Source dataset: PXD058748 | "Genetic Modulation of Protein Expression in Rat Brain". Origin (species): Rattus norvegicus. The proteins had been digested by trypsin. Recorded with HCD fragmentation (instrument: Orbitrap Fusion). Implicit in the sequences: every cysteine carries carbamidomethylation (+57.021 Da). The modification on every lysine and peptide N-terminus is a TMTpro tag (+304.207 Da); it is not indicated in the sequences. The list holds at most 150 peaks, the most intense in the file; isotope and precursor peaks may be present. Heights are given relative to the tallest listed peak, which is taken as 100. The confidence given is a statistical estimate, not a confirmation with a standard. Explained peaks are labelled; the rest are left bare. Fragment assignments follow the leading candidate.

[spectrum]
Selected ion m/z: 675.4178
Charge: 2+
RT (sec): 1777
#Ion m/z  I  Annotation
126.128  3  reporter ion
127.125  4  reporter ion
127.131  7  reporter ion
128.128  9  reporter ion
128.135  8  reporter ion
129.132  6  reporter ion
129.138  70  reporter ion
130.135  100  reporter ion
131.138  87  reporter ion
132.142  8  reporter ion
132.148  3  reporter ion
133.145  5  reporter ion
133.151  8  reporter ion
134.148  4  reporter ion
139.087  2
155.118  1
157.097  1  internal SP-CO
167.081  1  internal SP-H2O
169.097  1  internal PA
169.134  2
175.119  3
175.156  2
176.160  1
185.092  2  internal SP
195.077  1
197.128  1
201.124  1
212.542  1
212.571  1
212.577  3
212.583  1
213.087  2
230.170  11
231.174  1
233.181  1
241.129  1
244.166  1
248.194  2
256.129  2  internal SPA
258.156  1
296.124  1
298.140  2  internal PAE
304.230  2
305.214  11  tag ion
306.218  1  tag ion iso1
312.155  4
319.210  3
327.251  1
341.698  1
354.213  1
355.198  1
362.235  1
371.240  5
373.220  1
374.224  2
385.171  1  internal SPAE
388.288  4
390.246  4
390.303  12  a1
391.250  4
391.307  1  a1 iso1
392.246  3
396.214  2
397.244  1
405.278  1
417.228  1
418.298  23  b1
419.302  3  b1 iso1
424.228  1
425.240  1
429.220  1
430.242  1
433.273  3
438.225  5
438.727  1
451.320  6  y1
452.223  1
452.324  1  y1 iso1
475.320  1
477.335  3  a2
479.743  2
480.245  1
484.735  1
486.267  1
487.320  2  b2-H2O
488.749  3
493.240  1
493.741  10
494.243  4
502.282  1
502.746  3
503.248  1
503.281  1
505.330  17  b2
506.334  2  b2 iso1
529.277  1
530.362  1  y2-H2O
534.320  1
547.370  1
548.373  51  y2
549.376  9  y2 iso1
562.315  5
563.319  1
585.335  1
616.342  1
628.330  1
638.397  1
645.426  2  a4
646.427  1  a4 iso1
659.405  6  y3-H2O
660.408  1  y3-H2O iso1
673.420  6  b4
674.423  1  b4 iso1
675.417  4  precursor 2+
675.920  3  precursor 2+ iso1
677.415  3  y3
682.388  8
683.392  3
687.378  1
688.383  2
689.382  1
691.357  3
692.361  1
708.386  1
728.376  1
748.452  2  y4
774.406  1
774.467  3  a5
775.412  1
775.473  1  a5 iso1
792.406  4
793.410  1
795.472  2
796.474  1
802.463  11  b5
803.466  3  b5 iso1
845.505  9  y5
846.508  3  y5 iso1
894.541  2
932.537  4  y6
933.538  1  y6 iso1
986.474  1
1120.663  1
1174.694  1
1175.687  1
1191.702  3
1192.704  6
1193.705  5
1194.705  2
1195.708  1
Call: LSPAEPK [0.99]
Elemental formula: C49[13C]14H106N10[15N]4O17
Share of listed intensity explained: 75%
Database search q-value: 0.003
Source protein: Secretory carrier-associated membrane protein (Scamp3, E9PTW1)
Residues: 78-84
Order not fixed by the main ion series: none